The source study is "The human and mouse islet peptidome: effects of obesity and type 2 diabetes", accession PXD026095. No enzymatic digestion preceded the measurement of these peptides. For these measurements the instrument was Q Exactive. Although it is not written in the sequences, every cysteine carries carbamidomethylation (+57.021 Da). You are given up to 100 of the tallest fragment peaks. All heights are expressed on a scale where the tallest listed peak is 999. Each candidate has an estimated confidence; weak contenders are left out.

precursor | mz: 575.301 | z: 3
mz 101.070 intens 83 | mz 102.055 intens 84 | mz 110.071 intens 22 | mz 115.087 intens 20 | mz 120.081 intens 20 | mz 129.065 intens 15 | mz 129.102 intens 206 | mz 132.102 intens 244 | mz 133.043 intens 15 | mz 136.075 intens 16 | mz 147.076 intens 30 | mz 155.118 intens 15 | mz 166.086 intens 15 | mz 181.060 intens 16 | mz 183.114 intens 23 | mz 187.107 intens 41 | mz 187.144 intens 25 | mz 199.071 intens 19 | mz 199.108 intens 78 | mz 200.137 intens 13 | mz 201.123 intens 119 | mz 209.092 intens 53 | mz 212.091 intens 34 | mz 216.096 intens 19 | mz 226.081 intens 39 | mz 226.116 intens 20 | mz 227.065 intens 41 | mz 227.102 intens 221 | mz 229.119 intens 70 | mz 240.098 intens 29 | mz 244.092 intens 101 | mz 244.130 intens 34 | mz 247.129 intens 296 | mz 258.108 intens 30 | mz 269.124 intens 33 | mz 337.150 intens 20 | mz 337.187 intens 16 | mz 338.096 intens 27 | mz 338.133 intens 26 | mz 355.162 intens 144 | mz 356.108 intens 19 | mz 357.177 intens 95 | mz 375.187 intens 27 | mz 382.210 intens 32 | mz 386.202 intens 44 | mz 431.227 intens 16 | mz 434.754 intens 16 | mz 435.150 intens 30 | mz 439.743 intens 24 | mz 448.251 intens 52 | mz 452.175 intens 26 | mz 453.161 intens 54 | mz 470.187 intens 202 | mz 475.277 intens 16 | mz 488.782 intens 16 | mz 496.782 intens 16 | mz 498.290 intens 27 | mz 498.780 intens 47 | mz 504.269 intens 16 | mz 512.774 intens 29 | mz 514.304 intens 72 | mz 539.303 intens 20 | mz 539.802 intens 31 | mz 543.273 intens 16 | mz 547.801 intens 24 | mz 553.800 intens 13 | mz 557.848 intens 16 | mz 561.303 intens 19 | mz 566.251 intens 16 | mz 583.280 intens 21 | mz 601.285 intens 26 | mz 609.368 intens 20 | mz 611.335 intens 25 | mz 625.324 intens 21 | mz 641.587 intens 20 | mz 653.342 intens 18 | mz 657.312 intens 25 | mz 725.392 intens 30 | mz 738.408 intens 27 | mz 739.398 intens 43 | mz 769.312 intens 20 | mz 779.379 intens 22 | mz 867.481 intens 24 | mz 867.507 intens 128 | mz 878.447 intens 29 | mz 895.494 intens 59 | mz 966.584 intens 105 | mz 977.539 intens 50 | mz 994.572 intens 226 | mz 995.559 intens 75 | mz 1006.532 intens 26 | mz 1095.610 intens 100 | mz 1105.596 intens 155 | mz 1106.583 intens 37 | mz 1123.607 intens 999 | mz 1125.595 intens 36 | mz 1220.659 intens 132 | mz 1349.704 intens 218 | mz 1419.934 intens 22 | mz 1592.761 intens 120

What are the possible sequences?
KAGEKPNGLVEPEQDL
Confidence: almost certain

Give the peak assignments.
{"b11": 1123.607, "y2": 247.129, "y1": 132.102, "b10": 994.572, "int. EP": 227.102, "b13": 1349.704, "int. PEQD": 470.187, "b11-H2O": 1105.596, "int. PEQ": 355.162, "b12": 1220.659, "a9": 867.507, "a10": 966.584, "int. QD": 244.092, "a11": 1095.610, "y3-H2O": 357.177, "imm. E": 102.055, "imm. Q": 101.070, "int. EP-CO": 199.108, "b5": 514.304, "y2-H2O": 229.119, "b9": 895.494, "int. EP-H2O": 209.092, "b9++": 448.251, "b10-NH3": 977.539, "b4": 386.202, "b11-NH3": 1106.583, "int. PNG": 269.124, "int. PNGL": 382.210, "int. EQ": 258.108, "b7": 725.392, "int. EQ-H2O": 240.098, "y3": 375.187, "y5": 601.285, "b9-NH3++": 439.743, "b2-NH3": 183.114, "b3-H2O++": 120.081, "int. PEQ-H2O": 337.150, "int. QD-CO": 216.096, "b10-H2O++": 488.782, "int. AG": 129.065, "b11-NH3++": 553.800, "b2": 200.137}

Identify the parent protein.
Secretogranin-2 (Scg2, Q03517, Mus musculus), residues 372 to 387.

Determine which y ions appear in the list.
y1, y2, y3 and y5.

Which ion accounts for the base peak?
Ion b11 is the peak at m/z 1123.607: the first 11 residues (KAGEKPNGLVE), charge 1+.